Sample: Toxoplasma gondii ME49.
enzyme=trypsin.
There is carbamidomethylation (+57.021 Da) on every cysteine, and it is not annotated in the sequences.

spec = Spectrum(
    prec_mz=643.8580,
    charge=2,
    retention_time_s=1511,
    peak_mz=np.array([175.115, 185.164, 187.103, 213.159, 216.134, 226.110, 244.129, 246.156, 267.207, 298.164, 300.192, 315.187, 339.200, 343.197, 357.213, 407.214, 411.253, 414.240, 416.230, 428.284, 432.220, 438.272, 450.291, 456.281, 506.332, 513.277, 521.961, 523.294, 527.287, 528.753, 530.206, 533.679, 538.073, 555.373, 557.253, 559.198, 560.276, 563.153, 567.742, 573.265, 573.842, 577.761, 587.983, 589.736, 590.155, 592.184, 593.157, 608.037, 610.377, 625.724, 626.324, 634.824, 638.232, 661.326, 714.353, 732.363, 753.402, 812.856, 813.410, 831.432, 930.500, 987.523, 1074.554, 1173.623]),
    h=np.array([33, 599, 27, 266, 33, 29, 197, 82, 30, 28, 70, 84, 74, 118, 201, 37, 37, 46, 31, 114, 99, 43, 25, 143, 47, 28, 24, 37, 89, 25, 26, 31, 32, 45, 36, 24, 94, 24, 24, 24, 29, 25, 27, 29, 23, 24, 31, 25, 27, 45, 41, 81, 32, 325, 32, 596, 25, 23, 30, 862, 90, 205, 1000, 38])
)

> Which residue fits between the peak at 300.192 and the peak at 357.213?
The spacing of 57.021 matches glycine (G), whose residue mass is 57.021.

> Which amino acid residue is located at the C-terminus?
Arginine (R).

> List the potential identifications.
1. LVSGVVATQGEAR, 0.99

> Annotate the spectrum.
| m/z | ion |
|---|---|
| 246.156 | y2 |
| 432.220 | y4 |
| 560.276 | y5 |
| 661.326 | y6 |
| 732.363 | y7 |
| 831.432 | y8 |
| 930.500 | y9 |
| 987.523 | y10 |
| 1074.554 | y11 |
| 1173.623 | y12 |
| 213.159 | b2 |
| 300.192 | b3 |
| 357.213 | b4 |
| 456.281 | b5 |
| 714.353 | y7-H2O |
| 407.214 | y8-H2O(2+) |
| 339.200 | b4-H2O |
| 438.272 | b5-H2O |
| 185.164 | a2 |
| 428.284 | a5 |
| 244.129 | VSG internal |
| 343.197 | VSGV internal |

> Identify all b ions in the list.
b2, b3, b4 and b5.

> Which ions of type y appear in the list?
y2, y4, y5, y6, y7, y8, y9, y10, y11 and y12.

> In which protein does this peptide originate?
Alveolin domain containing intermediate filament IMC4 (ALV4, A0A125YPZ0), residues 30 to 42.